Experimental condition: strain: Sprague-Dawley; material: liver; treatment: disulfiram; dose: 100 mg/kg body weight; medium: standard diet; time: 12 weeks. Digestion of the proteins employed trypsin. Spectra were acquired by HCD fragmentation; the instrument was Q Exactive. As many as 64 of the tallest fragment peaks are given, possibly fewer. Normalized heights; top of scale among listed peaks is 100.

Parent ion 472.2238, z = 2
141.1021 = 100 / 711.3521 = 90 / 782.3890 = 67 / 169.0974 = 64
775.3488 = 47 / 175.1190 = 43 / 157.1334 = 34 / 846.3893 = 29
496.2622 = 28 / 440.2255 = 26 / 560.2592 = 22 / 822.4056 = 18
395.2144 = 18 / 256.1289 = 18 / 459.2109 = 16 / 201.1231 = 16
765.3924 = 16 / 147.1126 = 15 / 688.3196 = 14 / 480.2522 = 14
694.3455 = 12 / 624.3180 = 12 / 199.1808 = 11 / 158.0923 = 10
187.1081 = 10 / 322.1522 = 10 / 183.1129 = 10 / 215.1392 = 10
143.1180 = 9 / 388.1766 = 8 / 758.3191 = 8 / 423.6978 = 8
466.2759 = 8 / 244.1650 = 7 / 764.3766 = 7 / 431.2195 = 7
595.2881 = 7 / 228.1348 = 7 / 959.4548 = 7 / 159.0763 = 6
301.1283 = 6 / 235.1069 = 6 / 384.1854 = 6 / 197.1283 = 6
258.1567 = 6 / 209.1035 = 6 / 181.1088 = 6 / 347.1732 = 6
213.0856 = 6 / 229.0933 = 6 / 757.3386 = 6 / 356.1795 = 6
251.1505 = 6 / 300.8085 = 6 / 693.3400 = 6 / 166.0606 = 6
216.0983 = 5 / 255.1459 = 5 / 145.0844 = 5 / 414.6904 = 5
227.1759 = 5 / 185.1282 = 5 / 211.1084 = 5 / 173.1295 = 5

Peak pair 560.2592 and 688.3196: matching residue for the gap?
The step is 128.0604; glutamine (Q) has residue mass 128.0586 and matches it.

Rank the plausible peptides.
PASQTHM(+15.99)R (confident)

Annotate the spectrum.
[(141.1021, "a2"), (711.3521, "y6-CH4SO"), (782.3890, "y7-CH4SO"), (169.0974, "b2"), (775.3488, "y6"), (175.1190, "y1"), (846.3893, "y7"), (496.2622, "y4-CH4SO"), (440.2255, "prec-CH4SO²⁺"), (560.2592, "y4"), (395.2144, "y3-CH4SO"), (256.1289, "b3"), (459.2109, "y3"), (688.3196, "y5"), (624.3180, "y5-CH4SO"), (158.0923, "y1-NH3"), (322.1522, "y2"), (388.1766, "y6²⁺"), (758.3191, "y6-NH3"), (423.6978, "y7²⁺"), (228.1348, "a3"), (159.0763, "internal AS"), (384.1854, "b4"), (258.1567, "y2-CH4SO"), (757.3386, "y6-H2O"), (356.1795, "y6-CH4SO²⁺"), (216.0983, "internal SQ"), (414.6904, "y7-H2O²⁺")]

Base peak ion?
m/z 141.1021 is due to a2, that is, the first 2 residues (PA), charge 1+, minus CO.

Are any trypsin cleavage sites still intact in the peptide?
It has none.

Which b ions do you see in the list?
b2, b3 and b4.

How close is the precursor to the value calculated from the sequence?
The theoretical value, m/z 472.2244, yields a relative error of -1.2 ppm.